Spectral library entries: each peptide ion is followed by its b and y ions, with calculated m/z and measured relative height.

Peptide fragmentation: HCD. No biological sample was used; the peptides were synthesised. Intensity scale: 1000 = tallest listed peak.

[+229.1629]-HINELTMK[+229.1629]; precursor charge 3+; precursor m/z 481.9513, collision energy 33
- m/z 297.68 intensidad 688 [b3^2]
- m/z 362.20 intensidad 1000 [b4^2]
- m/z 367.23 intensidad 562 [b1]
- m/z 376.28 intensidad 625 [y1]
- m/z 418.75 intensidad 62 [b5^2]
- m/z 480.31 intensidad 312 [b2]
- m/z 482.77 intensidad 938 [y6^2]
- m/z 507.32 intensidad 688 [y2]
- m/z 594.36 intensidad 188 [b3]
- m/z 608.36 intensidad 938 [y3]
- m/z 721.45 intensidad 125 [y4]
- m/z 723.40 intensidad 438 [b4]

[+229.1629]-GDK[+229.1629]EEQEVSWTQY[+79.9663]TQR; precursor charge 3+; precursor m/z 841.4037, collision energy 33
- m/z 175.12 intensidad 330 [y1]
- m/z 287.19 intensidad 20 [b1]
- m/z 303.18 intensidad 60 [y2]
- m/z 380.24 intensidad 40 [b3^2]
- m/z 402.22 intensidad 250 [b2]
- m/z 404.23 intensidad 60 [y3]
- m/z 444.76 intensidad 180 [b4^2]
- m/z 509.28 intensidad 290 [b5^2]
- m/z 573.31 intensidad 360 [b6^2]
- m/z 637.84 intensidad 1000 [b7^2]
- m/z 647.25 intensidad 100 [y4]
- m/z 687.37 intensidad 770 [b8^2]
- m/z 730.89 intensidad 520 [b9^2]
- m/z 775.31 intensidad 100 [y5]
- m/z 823.92 intensidad 170 [b10^2]
- m/z 874.45 intensidad 180 [b11^2]
- m/z 876.36 intensidad 330 [y6]
- m/z 938.48 intensidad 100 [b12^2]
- m/z 1017.56 intensidad 40 [b5]
- m/z 1059.99 intensidad 30 [b13^2]
- m/z 1061.00 intensidad 150 [y14^2]
- m/z 1062.44 intensidad 160 [y7]
- m/z 1110.52 intensidad 50 [b14^2]
- m/z 1118.51 intensidad 30 [y15^2]
- m/z 1145.62 intensidad 40 [b6]
- m/z 1149.47 intensidad 350 [y8]
- m/z 1174.55 intensidad 130 [b15^2]
- m/z 1248.54 intensidad 120 [y9]
- m/z 1274.66 intensidad 50 [b7]
- m/z 1373.73 intensidad 30 [b8]

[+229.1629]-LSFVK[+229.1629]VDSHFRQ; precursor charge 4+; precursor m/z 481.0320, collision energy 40
- m/z 147.08 intensidad 80 [y1]
- m/z 294.16 intensidad 290 [y4^2]
- m/z 303.18 intensidad 110 [y2]
- m/z 337.67 intensidad 190 [y5^2]
- m/z 343.25 intensidad 280 [b1]
- m/z 395.19 intensidad 20 [y6^2]
- m/z 430.29 intensidad 730 [b2]
- m/z 450.25 intensidad 790 [y3]
- m/z 517.34 intensidad 1000 [b5^2]
- m/z 566.88 intensidad 90 [b6^2]
- m/z 577.35 intensidad 810 [b3]
- m/z 587.30 intensidad 190 [y4]
- m/z 623.35 intensidad 150 [y8^2]
- m/z 624.39 intensidad 600 [b7^2]
- m/z 667.91 intensidad 80 [b8^2]
- m/z 672.88 intensidad 40 [y9^2]
- m/z 674.34 intensidad 330 [y5]
- m/z 676.42 intensidad 120 [b4]
- m/z 789.36 intensidad 190 [y6]
- m/z 789.93 intensidad 20 [y11^2]
- m/z 888.43 intensidad 60 [y7]

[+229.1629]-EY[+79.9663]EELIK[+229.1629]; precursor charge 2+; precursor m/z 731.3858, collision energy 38
- m/z 359.21 intensidad 350 [b1]
- m/z 376.28 intensidad 1000 [y1]
- m/z 489.36 intensidad 340 [y2]
- m/z 602.24 intensidad 150 [b2]
- m/z 602.44 intensidad 250 [y3]
- m/z 860.33 intensidad 490 [b4]
- m/z 860.53 intensidad 100 [y5]
- m/z 973.41 intensidad 520 [b5]
- m/z 1086.50 intensidad 390 [b6]
- m/z 1103.56 intensidad 110 [y6]

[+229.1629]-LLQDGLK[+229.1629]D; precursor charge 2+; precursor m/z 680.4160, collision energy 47
- m/z 343.25 intensidad 1000 [b1]
- m/z 456.34 intensidad 420 [b2]
- m/z 491.30 intensidad 210 [y2]
- m/z 584.40 intensidad 180 [b3]
- m/z 661.41 intensidad 370 [y4]
- m/z 699.42 intensidad 330 [b4]
- m/z 756.45 intensidad 220 [b5]
- m/z 776.44 intensidad 130 [y5]
- m/z 869.53 intensidad 50 [b6]
- m/z 904.49 intensidad 60 [y6]
- m/z 1017.58 intensidad 70 [y7]

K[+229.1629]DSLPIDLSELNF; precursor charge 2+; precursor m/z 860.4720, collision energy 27
- m/z 280.13 intensidad 263 [y2]
- m/z 393.21 intensidad 158 [y3]
- m/z 442.28 intensidad 105 [b6^2]
- m/z 473.29 intensidad 158 [b2]
- m/z 499.79 intensidad 421 [b7^2]
- m/z 556.33 intensidad 579 [b8^2]
- m/z 560.32 intensidad 105 [b3]
- m/z 599.85 intensidad 211 [b9^2]
- m/z 664.37 intensidad 263 [b10^2]
- m/z 673.41 intensidad 1000 [b4]
- m/z 720.91 intensidad 158 [b11^2]
- m/z 998.57 intensidad 316 [b7]
- m/z 1111.66 intensidad 316 [b8]
- m/z 1198.69 intensidad 158 [b9]
- m/z 1327.73 intensidad 211 [b10]
- m/z 1440.81 intensidad 105 [b11]

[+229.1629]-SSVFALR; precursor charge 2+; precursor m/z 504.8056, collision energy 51
- m/z 175.12 intensidad 1000 [y1]
- m/z 288.20 intensidad 80 [y2]
- m/z 317.20 intensidad 240 [b1]
- m/z 359.24 intensidad 40 [y3]
- m/z 404.23 intensidad 830 [b2]
- m/z 503.30 intensidad 850 [b3]
- m/z 506.31 intensidad 60 [y4]
- m/z 650.37 intensidad 270 [b4]